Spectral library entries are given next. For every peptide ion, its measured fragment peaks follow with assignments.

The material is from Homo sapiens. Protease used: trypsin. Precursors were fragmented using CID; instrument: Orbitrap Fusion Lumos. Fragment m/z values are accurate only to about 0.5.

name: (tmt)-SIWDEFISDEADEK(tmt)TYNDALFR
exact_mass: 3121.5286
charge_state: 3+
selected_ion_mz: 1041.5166
mzs: [506.45,507.41,731.49,732.51,734.76,743.71,744.59,801.31,836.82,860.62,861.51,892.41,901.27,902.22,958.45,981.78,1000.82,1007.52,1008.68,1011.20,1014.98,1020.61,1021.64,1024.18,1027.47,1030.00,1030.68,1059.19,1062.90,1067.40,1120.50,1132.31,1137.54,1167.46,1168.96,1188.22,1195.53,1197.17,1198.17,1208.59,1252.09,1254.49,1261.51,1301.31,1309.42,1310.23,1322.62,1323.65,1345.33,1347.49,1348.25,1401.99,1404.36,1438.90,1447.45,1448.38,1474.98,1475.73,1484.41,1485.31,1486.22,1637.79,1638.73,1639.65]
intensities: [415,162,432,251,104,733,178,114,274,203,143,120,534,222,103,194,164,118,143,100,118,202,233,121,103,208,124,139,128,99,149,125,127,108,121,308,112,698,108,119,188,119,110,107,1000,711,278,209,127,288,198,201,201,112,108,164,107,351,857,287,139,151,208,112]
annotation: ["y4","y4 iso1","b4","b4 iso1",null,"y10(2+)",null,"y11(2+)","y12(2+) or y19(3+)","b5","b5 iso1",null,"y13(2+)",null,"y14(2+)",null,null,"b6",null,null,null,null,null,null,null,null,null,null,"b14(2+)",null,"b7","y17(2+)",null,null,null,null,null,null,null,null,"b17(2+)","y19(2+)",null,null,"b18(2+)",null,"b9","b9 iso1",null,"y20(2+)",null,null,null,null,null,null,"b21(2+)",null,null,null,null,"b12",null,null]
Match confidence: almost certain, 99%